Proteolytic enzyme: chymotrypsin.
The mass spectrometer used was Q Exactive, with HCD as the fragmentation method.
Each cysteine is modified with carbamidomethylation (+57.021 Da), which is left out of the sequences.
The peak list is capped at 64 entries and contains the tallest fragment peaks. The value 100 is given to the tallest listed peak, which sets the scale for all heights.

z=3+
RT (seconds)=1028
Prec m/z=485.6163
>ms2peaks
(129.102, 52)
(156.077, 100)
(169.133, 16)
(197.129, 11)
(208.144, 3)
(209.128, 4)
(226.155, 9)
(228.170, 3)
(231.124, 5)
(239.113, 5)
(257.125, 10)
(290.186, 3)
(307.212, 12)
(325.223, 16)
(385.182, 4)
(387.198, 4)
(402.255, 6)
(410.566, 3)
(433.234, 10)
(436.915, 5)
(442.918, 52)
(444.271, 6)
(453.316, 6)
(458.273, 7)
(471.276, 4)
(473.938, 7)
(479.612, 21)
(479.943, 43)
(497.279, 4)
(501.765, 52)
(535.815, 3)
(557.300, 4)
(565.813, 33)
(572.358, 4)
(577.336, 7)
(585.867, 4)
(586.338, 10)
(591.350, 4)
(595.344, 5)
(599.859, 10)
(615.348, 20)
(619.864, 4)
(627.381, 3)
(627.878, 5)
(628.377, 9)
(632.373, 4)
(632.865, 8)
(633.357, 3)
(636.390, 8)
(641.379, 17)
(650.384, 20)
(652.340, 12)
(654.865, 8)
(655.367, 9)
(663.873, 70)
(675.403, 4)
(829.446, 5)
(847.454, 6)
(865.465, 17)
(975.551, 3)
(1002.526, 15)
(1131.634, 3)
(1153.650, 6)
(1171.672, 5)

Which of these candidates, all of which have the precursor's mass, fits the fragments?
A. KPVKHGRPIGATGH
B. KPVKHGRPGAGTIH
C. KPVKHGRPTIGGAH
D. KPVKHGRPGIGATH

D
How many b and y ions does each candidate match? 15 for A, 14 for B, 14 for C and 17 for D.

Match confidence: 99%
Annotated peaks: 156.077: y1; 663.873: y13++; 442.918: y13+++; 501.765: y10++; 479.943: precursor-NH3+++; 565.813: y11++; 479.612: precursor-H2O+++; 615.348: y12++; 650.384: b13++; 641.379: b13-H2O++; 865.465: y9; 169.133: internal-PV-CO; 325.223: b3; 1002.526: y10; 652.340: y7; 307.212: b3-H2O; 197.129: internal-PV; 433.234: y9++; 257.125: y2; 599.859: b12++; 226.155: b2; 655.367: y13-NH3++; 654.865: y13-H2O++; 402.255: b7++; 847.454: y9-H2O; 453.316: b4; 239.113: y2-H2O; 557.300: y11-NH3++; 209.128: b2-NH3; 675.403: internal-PVKHGR; 385.182: y4; 591.350: b12-NH3++; 228.170: internal-VK; 410.566: y12+++; 208.144: b2-H2O